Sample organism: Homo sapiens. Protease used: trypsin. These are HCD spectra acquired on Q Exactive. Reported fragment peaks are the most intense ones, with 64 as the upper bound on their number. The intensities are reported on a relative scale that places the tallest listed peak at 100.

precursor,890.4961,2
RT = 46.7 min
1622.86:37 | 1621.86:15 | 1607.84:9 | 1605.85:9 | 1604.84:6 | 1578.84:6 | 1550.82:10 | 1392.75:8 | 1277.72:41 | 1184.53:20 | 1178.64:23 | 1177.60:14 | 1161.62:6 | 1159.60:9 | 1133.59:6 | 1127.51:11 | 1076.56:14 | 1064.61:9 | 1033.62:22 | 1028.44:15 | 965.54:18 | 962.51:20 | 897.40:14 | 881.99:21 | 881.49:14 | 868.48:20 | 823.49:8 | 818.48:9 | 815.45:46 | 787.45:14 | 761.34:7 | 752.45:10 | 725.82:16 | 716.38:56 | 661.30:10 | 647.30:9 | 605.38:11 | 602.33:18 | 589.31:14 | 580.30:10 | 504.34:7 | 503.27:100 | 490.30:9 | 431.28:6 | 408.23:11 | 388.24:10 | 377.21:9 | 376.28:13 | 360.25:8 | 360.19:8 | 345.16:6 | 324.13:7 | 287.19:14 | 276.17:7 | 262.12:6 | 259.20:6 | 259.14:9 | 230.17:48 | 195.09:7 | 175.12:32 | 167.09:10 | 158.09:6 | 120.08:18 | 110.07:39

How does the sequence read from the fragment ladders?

Precursor at m/z 890.4961 and 2+, hence neutral mass 1778.978 Da.

y ladder, starting at 19.018 for water plus a proton, read from the C-terminus:
y1 175.12: +156.10 = R
y2 276.17: +101.05 = T
y3 377.21: +101.04 = T
y4 490.30: +113.09 = L/I
y 818.48: +328.18 = an unassigned stretch
y 965.54: +147.06 = F
y 1064.61: +99.07 = V
y 1178.64: +114.03 = N
y 1277.72: +99.08 = V
y 1392.75: +115.03 = D
From the final y ion to the whole peptide (MH+): 387.23 = tentatively A + S, or G + T, after taking off the terminal +229.16, order unknown

b series | from N-terminus | start H+ (1.007):
b1 287.19: +286.18 = G with the terminal +229.16
b2 388.24: +101.05 = T
b3 503.27: +115.03 = D
b4 602.33: +99.06 = V
b5 716.38: +114.05 = N
b6 815.45: +99.07 = V
b7 962.51: +147.06 = F
b8 1076.56: +114.05 = N
b9 1177.60: +101.04 = T

Given the precursor mass, the b ion at 1177.60 and the y ion at 490.30 break bonds that are 113.09 apart: L/I

We match the spectrum to [TMT6plex]-GTDVNVFNTILTTR, calculated mass 1778.973 Da. The mass differences alone cannot distinguish L from I.

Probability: 0.99
Assignments: 175.12 = y1+, 276.17 = y2+, 377.21 = y3+, 490.30 = y4+, 818.48 = y7+, 965.54 = y8+, 1064.61 = y9+, 1178.64 = y10+, 1277.72 = y11+, 1392.75 = y12+, 287.19 = b1+, 388.24 = b2+, 503.27 = b3+, 602.33 = b4+, 716.38 = b5+, 815.45 = b6+, 962.51 = b7+, 1076.56 = b8+, 1177.60 = b9+, 158.09 = y1-NH3+, 259.14 = y2-NH3+, 360.19 = y3-NH3+, 1161.62 = y10-NH3+, 1159.60 = b9-H2O+, 259.20 = a1+, 360.25 = a2+, 787.45 = a6+, 881.49 = parent-H2O++, 881.99 = parent-NH3++, 262.12 = FN internal, 120.08 = imm. F, 230.17 = intact tag